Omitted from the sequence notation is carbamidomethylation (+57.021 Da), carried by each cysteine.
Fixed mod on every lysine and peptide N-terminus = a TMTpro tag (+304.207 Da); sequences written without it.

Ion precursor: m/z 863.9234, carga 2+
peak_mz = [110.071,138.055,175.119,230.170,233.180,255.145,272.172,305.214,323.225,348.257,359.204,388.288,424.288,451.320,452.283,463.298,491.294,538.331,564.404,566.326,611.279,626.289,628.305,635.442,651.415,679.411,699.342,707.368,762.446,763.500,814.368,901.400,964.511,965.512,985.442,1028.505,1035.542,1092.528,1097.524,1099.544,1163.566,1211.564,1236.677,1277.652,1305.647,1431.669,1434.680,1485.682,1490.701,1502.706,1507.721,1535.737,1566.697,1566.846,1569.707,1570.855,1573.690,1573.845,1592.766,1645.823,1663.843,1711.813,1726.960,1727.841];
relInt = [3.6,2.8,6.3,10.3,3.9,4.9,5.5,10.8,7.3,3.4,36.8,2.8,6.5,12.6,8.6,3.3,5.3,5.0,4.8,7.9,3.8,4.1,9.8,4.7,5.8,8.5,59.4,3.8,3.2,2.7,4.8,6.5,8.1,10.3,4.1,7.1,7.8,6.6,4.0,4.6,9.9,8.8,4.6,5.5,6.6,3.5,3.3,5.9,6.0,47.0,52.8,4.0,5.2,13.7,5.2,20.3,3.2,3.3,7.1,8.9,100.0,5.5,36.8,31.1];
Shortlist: {"FNLM[Oxidation]SDAPGDSPR": "almost certain"}
Elemental formula: C67[13C]7H116N18[15N]2O25S
Calculated mass: 1725.8317 Da
Bond coverage: 10 of 12
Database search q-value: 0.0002
Precursor neutral mass: 1725.832 Da
Peak assignments:
y1 175.119
y2-NH3 255.145
y2 272.172
tag ion 305.214
y3 359.204
a1 424.288
b1 452.283
a2 538.331
b2 566.326
y6-NH3 611.279
y6 628.305
a3 651.415
b3 679.411
y7 699.342
b4-CH4SO 762.446
y8 814.368
y9 901.400
b6-CH4SO 964.511
b6 1028.505
b7-CH4SO 1035.542
y11-CH4SO 1097.524
b7 1099.544
y12-CH4SO 1211.564

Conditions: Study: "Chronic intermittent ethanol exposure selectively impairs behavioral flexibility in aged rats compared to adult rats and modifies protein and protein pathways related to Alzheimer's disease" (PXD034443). The sample was sourced from Rattus norvegicus. Digestion: trypsin. Analysis was carried out on Q Exactive HF.